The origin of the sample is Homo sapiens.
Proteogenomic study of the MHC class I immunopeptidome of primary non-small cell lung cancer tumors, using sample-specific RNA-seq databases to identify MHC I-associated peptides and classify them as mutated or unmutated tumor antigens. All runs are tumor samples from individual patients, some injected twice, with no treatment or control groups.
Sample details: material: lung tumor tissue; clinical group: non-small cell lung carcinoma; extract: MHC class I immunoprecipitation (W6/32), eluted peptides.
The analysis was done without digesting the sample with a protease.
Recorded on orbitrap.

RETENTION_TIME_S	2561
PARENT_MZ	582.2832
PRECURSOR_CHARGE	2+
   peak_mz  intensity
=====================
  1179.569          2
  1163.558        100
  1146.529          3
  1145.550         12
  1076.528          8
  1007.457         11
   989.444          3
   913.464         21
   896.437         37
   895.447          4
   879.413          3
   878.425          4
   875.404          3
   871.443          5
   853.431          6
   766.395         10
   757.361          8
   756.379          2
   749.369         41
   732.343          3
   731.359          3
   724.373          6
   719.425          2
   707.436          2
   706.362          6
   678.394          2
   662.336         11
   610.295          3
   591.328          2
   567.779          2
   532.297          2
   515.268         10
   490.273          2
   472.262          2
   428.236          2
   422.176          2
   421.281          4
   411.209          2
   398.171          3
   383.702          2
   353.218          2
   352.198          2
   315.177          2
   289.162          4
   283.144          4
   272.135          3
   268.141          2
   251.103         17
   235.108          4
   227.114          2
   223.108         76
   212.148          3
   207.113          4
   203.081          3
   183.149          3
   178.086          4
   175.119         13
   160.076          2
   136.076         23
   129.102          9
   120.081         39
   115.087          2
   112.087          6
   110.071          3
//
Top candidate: SYFSFSRNR [near certain]
Elemental formula: C52H74N16O15
Monoisotopic mass: 1162.5520 Da
Share of listed intensity explained: 76%
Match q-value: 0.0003
Protein match: DNA-(apurinic or apyrimidinic site) endonuclease 2 (APEX2, Q9UBZ4)
Species: Homo sapiens
Measured neutral mass: 1162.552 Da
Stretches of unproven order: S4-F5, S6-R7
Annotated peaks: y1 at 175.119, y2 at 289.162, y4 at 532.297, y6 at 766.395, y6^2 at 383.702, y7 at 913.464, y8 at 1076.528, b2 at 251.103, b3 at 398.171, b7 at 875.404, b8 at 989.444, y2-NH3 at 272.135, y3-NH3 at 428.236, y4-NH3 at 515.268, y5-NH3 at 662.336, y6-NH3 at 749.369, y7-H2O at 895.447, y7-NH3 at 896.437, a2 at 223.108, parent at 1163.558, int. FS-CO at 207.113, int. FS at 235.108, imm(R-NH3) at 112.087, imm(F) at 120.081, imm(Y) at 136.076